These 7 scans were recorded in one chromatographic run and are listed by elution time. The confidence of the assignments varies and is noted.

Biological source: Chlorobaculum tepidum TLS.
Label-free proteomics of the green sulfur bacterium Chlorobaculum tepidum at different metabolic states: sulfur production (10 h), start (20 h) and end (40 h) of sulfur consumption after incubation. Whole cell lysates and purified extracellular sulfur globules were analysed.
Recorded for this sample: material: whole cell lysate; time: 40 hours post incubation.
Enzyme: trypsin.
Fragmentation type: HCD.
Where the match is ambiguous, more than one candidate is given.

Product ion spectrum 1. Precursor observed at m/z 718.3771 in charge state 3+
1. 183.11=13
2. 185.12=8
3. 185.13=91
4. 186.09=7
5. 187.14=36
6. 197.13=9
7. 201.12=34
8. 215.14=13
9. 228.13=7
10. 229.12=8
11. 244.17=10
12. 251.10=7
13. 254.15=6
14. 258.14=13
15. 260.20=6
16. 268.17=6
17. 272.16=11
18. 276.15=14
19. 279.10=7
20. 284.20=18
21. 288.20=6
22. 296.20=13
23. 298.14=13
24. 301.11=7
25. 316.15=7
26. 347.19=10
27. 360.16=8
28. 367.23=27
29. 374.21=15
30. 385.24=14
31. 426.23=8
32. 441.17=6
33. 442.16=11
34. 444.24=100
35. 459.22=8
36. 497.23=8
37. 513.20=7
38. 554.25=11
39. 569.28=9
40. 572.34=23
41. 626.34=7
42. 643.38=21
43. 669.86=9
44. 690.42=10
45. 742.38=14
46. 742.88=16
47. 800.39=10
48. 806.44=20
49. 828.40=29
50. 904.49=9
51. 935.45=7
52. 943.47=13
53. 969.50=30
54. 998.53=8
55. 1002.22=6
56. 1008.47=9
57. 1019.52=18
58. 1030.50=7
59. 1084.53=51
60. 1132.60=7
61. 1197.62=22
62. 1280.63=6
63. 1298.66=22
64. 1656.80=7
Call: AIVTLGDGQTIDYYAKPAEK (confident)
Formula: C97H153N23O32; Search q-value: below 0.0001; Source protein: Large ribosomal subunit protein uL23 (rplW, Q8KAH4)
Interpreted peaks:
1. 183.11=13 <VT-H2O internal>
2. 185.12=8 <unknown>
3. 185.13=91 <b2>
4. 186.09=7 <GQ internal>
5. 187.14=36 <TL-CO internal>
6. 197.13=9 <TL-H2O internal>
7. 201.12=34 <VT internal>
8. 215.14=13 <TL internal>
9. 228.13=7 <unknown>
10. 229.12=8 <ID internal>
11. 244.17=10 <unknown>
12. 251.10=7 <DY-CO internal>
13. 254.15=6 <TLG-H2O internal>
14. 258.14=13 <y2-H2O>
15. 260.20=6 <unknown>
16. 268.17=6 <unknown>
17. 272.16=11 <TLG internal>
18. 276.15=14 <y2>
19. 279.10=7 <DY internal>
20. 284.20=18 <b3>
21. 288.20=6 <unknown>
22. 296.20=13 <unknown>
23. 298.14=13 <PAE internal>
24. 301.11=7 <DGQ internal>
25. 316.15=7 <unknown>
26. 347.19=10 <y3>
27. 360.16=8 <unknown>
28. 367.23=27 <b4-H2O>
29. 374.21=15 <unknown>
30. 385.24=14 <b4>
31. 426.23=8 <y4-H2O>
32. 441.17=6 <unknown>
33. 442.16=11 <DYY internal>
34. 444.24=100 <y4>
35. 459.22=8 <unknown>
36. 497.23=8 <unknown>
37. 513.20=7 <DYYA internal>
38. 554.25=11 <unknown>
39. 569.28=9 <unknown>
40. 572.34=23 <y5>
41. 626.34=7 <y6-NH3>
42. 643.38=21 <y6>
43. 669.86=9 <unknown>
44. 690.42=10 <unknown>
45. 742.38=14 <y13^2>
46. 742.88=16 <y13^2 iso1>
47. 800.39=10 <unknown>
48. 806.44=20 <y7>
49. 828.40=29 <y15^2>
50. 904.49=9 <unknown>
51. 935.45=7 <unknown>
52. 943.47=13 <unknown>
53. 969.50=30 <y8>
54. 998.53=8 <unknown>
55. 1002.22=6 <unknown>
56. 1008.47=9 <unknown>
57. 1019.52=18 <unknown>
58. 1030.50=7 <unknown>
59. 1084.53=51 <y9>
60. 1132.60=7 <unknown>
61. 1197.62=22 <y10>
62. 1280.63=6 <unknown>
63. 1298.66=22 <y11>
64. 1656.80=7 <unknown>

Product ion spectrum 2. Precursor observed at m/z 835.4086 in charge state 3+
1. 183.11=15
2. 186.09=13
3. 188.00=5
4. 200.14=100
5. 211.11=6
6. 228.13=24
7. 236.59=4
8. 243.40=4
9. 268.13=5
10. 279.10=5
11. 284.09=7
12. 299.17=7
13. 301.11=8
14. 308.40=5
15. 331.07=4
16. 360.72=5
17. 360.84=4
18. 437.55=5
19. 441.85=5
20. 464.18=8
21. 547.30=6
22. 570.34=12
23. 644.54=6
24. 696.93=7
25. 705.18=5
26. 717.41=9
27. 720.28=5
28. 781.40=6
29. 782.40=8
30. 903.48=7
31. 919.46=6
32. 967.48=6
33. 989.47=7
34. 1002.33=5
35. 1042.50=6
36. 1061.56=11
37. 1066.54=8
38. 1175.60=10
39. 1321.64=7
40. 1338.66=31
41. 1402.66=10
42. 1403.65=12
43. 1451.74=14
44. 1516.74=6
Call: NIGQDYANLIYNGTWFSPM[+15.9949]RK (probable)
Formula: C113H166N30O33S; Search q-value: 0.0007; Source protein: Argininosuccinate synthase (argG, Q8KDE0)
Interpreted peaks:
1. 183.11=15 <unknown>
2. 186.09=13 <unknown>
3. 188.00=5 <unknown>
4. 200.14=100 <a2>
5. 211.11=6 <b2-NH3>
6. 228.13=24 <b2>
7. 236.59=4 <unknown>
8. 243.40=4 <unknown>
9. 268.13=5 <b3-NH3>
10. 279.10=5 <unknown>
11. 284.09=7 <unknown>
12. 299.17=7 <IGQ internal>
13. 301.11=8 <GQD internal>
14. 308.40=5 <unknown>
15. 331.07=4 <unknown>
16. 360.72=5 <unknown>
17. 360.84=4 <unknown>
18. 437.55=5 <unknown>
19. 441.85=5 <unknown>
20. 464.18=8 <GQDY internal>
21. 547.30=6 <y4>
22. 570.34=12 <y5-CH4SO>
23. 644.54=6 <unknown>
24. 696.93=7 <unknown>
25. 705.18=5 <unknown>
26. 717.41=9 <y6-CH4SO>
27. 720.28=5 <unknown>
28. 781.40=6 <y6>
29. 782.40=8 <unknown>
30. 903.48=7 <y7-CH4SO>
31. 919.46=6 <unknown>
32. 967.48=6 <y7>
33. 989.47=7 <b9>
34. 1002.33=5 <unknown>
35. 1042.50=6 <unknown>
36. 1061.56=11 <y9-CH4SO>
37. 1066.54=8 <unknown>
38. 1175.60=10 <y10-CH4SO>
39. 1321.64=7 <unknown>
40. 1338.66=31 <y11-CH4SO>
41. 1402.66=10 <y11>
42. 1403.65=12 <y11 iso1>
43. 1451.74=14 <y12-CH4SO>
44. 1516.74=6 <unknown>

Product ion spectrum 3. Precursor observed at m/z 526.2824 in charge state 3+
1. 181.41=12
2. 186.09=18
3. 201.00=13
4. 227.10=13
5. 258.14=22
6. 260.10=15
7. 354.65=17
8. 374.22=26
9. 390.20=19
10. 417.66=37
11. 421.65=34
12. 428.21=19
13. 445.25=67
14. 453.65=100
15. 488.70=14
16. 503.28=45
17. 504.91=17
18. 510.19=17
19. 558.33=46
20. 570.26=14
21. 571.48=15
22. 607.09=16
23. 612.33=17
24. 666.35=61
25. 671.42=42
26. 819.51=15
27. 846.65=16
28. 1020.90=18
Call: IGQELLAWYIDQK (probable)
Formula: C74H113N17O21; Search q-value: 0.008; Source protein: N-acetyltransferase domain-containing protein (CT0983, Q8KDR2)
Interpreted peaks:
1. 181.41=12 <unknown>
2. 186.09=18 <unknown>
3. 201.00=13 <unknown>
4. 227.10=13 <unknown>
5. 258.14=22 <y2-NH3>
6. 260.10=15 <unknown>
7. 354.65=17 <unknown>
8. 374.22=26 <unknown>
9. 390.20=19 <y3>
10. 417.66=37 <unknown>
11. 421.65=34 <unknown>
12. 428.21=19 <b4>
13. 445.25=67 <unknown>
14. 453.65=100 <unknown>
15. 488.70=14 <unknown>
16. 503.28=45 <y4>
17. 504.91=17 <unknown>
18. 510.19=17 <unknown>
19. 558.33=46 <unknown>
20. 570.26=14 <unknown>
21. 571.48=15 <unknown>
22. 607.09=16 <unknown>
23. 612.33=17 <unknown>
24. 666.35=61 <y5>
25. 671.42=42 <unknown>
26. 819.51=15 <unknown>
27. 846.65=16 <unknown>
28. 1020.90=18 <unknown>

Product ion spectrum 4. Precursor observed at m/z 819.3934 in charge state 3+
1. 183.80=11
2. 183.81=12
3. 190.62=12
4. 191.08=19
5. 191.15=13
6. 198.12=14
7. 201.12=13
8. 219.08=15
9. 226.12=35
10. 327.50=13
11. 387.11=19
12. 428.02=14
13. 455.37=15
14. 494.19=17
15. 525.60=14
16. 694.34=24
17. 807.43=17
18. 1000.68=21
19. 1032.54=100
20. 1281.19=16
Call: M[+15.9949]ASIDGQVFGSDSLPQLSEMLSK (possible)
Interpreted peaks:
1. 183.80=11 <unknown>
2. 183.81=12 <unknown>
3. 190.62=12 <unknown>
4. 191.08=19 <a2>
5. 191.15=13 <unknown>
6. 198.12=14 <PQ-CO internal>
7. 201.12=13 <SI internal>
8. 219.08=15 <b2>
9. 226.12=35 <PQ internal>
10. 327.50=13 <unknown>
11. 387.11=19 <unknown>
12. 428.02=14 <unknown>
13. 455.37=15 <unknown>
14. 494.19=17 <unknown>
15. 525.60=14 <unknown>
16. 694.34=24 <y6>
17. 807.43=17 <y7>
18. 1000.68=21 <unknown>
19. 1032.54=100 <y9>
20. 1281.19=16 <unknown>

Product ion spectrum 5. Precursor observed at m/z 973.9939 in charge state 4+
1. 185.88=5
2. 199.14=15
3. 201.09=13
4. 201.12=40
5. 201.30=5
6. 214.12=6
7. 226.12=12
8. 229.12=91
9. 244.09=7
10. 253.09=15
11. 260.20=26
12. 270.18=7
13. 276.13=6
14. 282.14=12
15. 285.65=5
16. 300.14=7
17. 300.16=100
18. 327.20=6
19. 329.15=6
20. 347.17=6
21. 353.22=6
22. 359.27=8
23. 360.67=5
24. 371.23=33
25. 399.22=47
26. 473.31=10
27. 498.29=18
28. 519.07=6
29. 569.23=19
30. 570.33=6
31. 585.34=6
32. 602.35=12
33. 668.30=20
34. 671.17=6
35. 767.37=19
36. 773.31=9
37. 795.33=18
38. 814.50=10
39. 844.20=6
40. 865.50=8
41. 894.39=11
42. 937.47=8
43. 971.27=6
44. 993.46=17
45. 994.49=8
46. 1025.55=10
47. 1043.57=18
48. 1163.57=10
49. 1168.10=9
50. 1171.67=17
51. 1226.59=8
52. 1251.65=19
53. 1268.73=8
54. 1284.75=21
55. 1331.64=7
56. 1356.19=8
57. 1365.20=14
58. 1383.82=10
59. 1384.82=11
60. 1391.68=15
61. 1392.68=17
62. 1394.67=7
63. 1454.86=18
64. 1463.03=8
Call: VEAVVVSTQHDPEPAGMSEAEFQAVIKNDVIENVIK (probable)
Formula: C170H274N44O58S; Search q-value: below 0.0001; Source protein: S-adenosylmethionine synthase (metK, Q8KEG7)
Interpreted peaks:
1. 185.88=5 <unknown>
2. 199.14=15 <VV internal>
3. 201.09=13 <EA internal>
4. 201.12=40 <a2>
5. 201.30=5 <unknown>
6. 214.12=6 <NV internal>
7. 226.12=12 <PAG internal>
8. 229.12=91 <b2>
9. 244.09=7 <EN internal>
10. 253.09=15 <HD internal>
11. 260.20=26 <y2>
12. 270.18=7 <AVV internal>
13. 276.13=6 <FQ internal>
14. 282.14=12 <b3-H2O>
15. 285.65=5 <unknown>
16. 300.14=7 <unknown>
17. 300.16=100 <b3>
18. 327.20=6 <NVI internal>
19. 329.15=6 <NDV internal>
20. 347.17=6 <FQA internal>
21. 353.22=6 <unknown>
22. 359.27=8 <y3>
23. 360.67=5 <unknown>
24. 371.23=33 <a4>
25. 399.22=47 <b4>
26. 473.31=10 <y4>
27. 498.29=18 <b5>
28. 519.07=6 <unknown>
29. 569.23=19 <unknown>
30. 570.33=6 <unknown>
31. 585.34=6 <unknown>
32. 602.35=12 <y5>
33. 668.30=20 <unknown>
34. 671.17=6 <unknown>
35. 767.37=19 <unknown>
36. 773.31=9 <unknown>
37. 795.33=18 <unknown>
38. 814.50=10 <y7>
39. 844.20=6 <unknown>
40. 865.50=8 <y15^2>
41. 894.39=11 <unknown>
42. 937.47=8 <unknown>
43. 971.27=6 <unknown>
44. 993.46=17 <unknown>
45. 994.49=8 <unknown>
46. 1025.55=10 <y9-H2O>
47. 1043.57=18 <y9>
48. 1163.57=10 <unknown>
49. 1168.10=9 <unknown>
50. 1171.67=17 <y10>
51. 1226.59=8 <unknown>
52. 1251.65=19 <y23^2>
53. 1268.73=8 <unknown>
54. 1284.75=21 <y11>
55. 1331.64=7 <unknown>
56. 1356.19=8 <y25-NH3^2>
57. 1365.20=14 <unknown>
58. 1383.82=10 <y12>
59. 1384.82=11 <y12 iso1>
60. 1391.68=15 <b13>
61. 1392.68=17 <b13 iso1>
62. 1394.67=7 <unknown>
63. 1454.86=18 <y13>
64. 1463.03=8 <unknown>

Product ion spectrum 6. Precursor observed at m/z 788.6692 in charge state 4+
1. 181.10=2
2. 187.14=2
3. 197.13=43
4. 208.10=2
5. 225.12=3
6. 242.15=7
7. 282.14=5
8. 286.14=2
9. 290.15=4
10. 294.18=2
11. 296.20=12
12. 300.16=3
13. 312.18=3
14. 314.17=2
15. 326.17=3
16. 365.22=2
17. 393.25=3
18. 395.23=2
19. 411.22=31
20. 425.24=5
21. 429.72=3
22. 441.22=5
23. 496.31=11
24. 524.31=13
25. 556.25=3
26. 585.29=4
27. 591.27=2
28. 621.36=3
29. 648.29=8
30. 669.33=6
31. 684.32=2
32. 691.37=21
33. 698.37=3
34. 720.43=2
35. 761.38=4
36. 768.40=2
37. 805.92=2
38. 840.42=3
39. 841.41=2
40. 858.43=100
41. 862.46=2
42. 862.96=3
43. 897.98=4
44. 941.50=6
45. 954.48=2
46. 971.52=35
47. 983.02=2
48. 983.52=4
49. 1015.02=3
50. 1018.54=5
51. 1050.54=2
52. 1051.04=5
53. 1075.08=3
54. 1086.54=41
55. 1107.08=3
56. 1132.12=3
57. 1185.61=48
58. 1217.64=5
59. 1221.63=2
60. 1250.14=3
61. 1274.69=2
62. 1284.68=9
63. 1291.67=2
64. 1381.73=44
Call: LQPTTIGDIIAM[+15.9949]SALYRPGALNAVIDEHR (probable)
Formula: C138H227N39O43S; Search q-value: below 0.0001; Source protein: DNA polymerase III subunit alpha (dnaE, Q8KE50)
Interpreted peaks:
1. 181.10=2 <unknown>
2. 187.14=2 <unknown>
3. 197.13=43 <unknown>
4. 208.10=2 <unknown>
5. 225.12=3 <b2-NH3>
6. 242.15=7 <b2>
7. 282.14=5 <unknown>
8. 286.14=2 <unknown>
9. 290.15=4 <unknown>
10. 294.18=2 <unknown>
11. 296.20=12 <unknown>
12. 300.16=3 <unknown>
13. 312.18=3 <y2>
14. 314.17=2 <unknown>
15. 326.17=3 <unknown>
16. 365.22=2 <unknown>
17. 393.25=3 <unknown>
18. 395.23=2 <unknown>
19. 411.22=31 <unknown>
20. 425.24=5 <unknown>
21. 429.72=3 <unknown>
22. 441.22=5 <y3>
23. 496.31=11 <unknown>
24. 524.31=13 <unknown>
25. 556.25=3 <y4>
26. 585.29=4 <unknown>
27. 591.27=2 <unknown>
28. 621.36=3 <unknown>
29. 648.29=8 <unknown>
30. 669.33=6 <y5>
31. 684.32=2 <unknown>
32. 691.37=21 <unknown>
33. 698.37=3 <unknown>
34. 720.43=2 <unknown>
35. 761.38=4 <unknown>
36. 768.40=2 <y6>
37. 805.92=2 <y14^2>
38. 840.42=3 <unknown>
39. 841.41=2 <unknown>
40. 858.43=100 <unknown>
41. 862.46=2 <y15^2>
42. 862.96=3 <y15^2 iso1>
43. 897.98=4 <y16^2>
44. 941.50=6 <y17^2>
45. 954.48=2 <unknown>
46. 971.52=35 <unknown>
47. 983.02=2 <y18-CH4SO^2>
48. 983.52=4 <y18-CH4SO^2 iso1>
49. 1015.02=3 <y18^2>
50. 1018.54=5 <y19-CH4SO^2>
51. 1050.54=2 <y19^2>
52. 1051.04=5 <y19^2 iso1>
53. 1075.08=3 <y20-CH4SO^2>
54. 1086.54=41 <unknown>
55. 1107.08=3 <y20^2>
56. 1132.12=3 <unknown>
57. 1185.61=48 <unknown>
58. 1217.64=5 <unknown>
59. 1221.63=2 <unknown>
60. 1250.14=3 <unknown>
61. 1274.69=2 <unknown>
62. 1284.68=9 <unknown>
63. 1291.67=2 <y12>
64. 1381.73=44 <unknown>

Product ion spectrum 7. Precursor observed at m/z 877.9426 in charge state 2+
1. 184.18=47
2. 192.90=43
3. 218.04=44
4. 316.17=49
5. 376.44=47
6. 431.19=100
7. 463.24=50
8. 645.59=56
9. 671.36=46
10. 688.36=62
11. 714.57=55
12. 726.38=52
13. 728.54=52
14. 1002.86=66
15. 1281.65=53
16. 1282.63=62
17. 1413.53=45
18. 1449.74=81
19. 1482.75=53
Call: ASFPAFDAFLEALAER (possible)
Interpreted peaks:
1. 184.18=47 <unknown>
2. 192.90=43 <unknown>
3. 218.04=44 <unknown>
4. 316.17=49 <unknown>
5. 376.44=47 <unknown>
6. 431.19=100 <unknown>
7. 463.24=50 <unknown>
8. 645.59=56 <unknown>
9. 671.36=46 <unknown>
10. 688.36=62 <y6>
11. 714.57=55 <unknown>
12. 726.38=52 <unknown>
13. 728.54=52 <unknown>
14. 1002.86=66 <unknown>
15. 1281.65=53 <y11>
16. 1282.63=62 <unknown>
17. 1413.53=45 <unknown>
18. 1449.74=81 <y13>
19. 1482.75=53 <unknown>